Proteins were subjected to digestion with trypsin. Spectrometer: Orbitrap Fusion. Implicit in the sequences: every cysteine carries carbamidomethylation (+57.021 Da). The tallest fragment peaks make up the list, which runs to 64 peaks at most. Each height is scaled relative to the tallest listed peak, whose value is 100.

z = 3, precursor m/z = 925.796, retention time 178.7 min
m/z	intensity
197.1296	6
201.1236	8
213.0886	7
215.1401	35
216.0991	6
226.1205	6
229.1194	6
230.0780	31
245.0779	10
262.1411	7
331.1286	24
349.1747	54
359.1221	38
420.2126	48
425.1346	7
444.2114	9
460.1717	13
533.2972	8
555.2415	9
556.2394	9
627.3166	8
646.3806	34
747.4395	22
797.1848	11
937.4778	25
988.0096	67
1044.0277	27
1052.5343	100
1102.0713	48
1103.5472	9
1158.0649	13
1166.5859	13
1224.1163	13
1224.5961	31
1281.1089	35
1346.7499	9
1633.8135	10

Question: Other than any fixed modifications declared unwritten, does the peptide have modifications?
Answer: No, none to report.

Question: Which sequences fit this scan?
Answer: LTNDEVETQLTALAERDDDLLASDK (90%)

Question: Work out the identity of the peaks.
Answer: 197.1296 = b(2)-H2O | 201.1236 = EV-CO internal | 215.1401 = b(2) | 216.0991 = TN internal | 229.1194 = EV internal | 230.0780 = ND internal | 245.0779 = DE internal | 262.1411 = y(2) | 331.1286 = TND internal | 349.1747 = y(3) | 359.1221 = NDE internal | 420.2126 = y(4) | 444.2114 = b(4) | 460.1717 = TNDE internal | 533.2972 = y(5) | 555.2415 = b(5)-H2O | 646.3806 = y(6) | 937.4778 = y(17)(2+) | 988.0096 = y(18)(2+) | 1044.0277 = y(19)-NH3(2+) | 1052.5343 = y(19)(2+) | 1102.0713 = y(20)(2+) | 1158.0649 = y(21)-NH3(2+) | 1166.5859 = y(21)(2+) | 1281.1089 = y(23)(2+)

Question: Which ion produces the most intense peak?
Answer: The identity of the m/z 1052.5343 peak is y(19)(2+): the last 19 residues (ETQLTALAERDDDLLASDK), charge 2+.

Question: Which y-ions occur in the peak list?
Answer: y2, y3, y4, y5, y6, y17, y18, y19, y20, y21 and y23.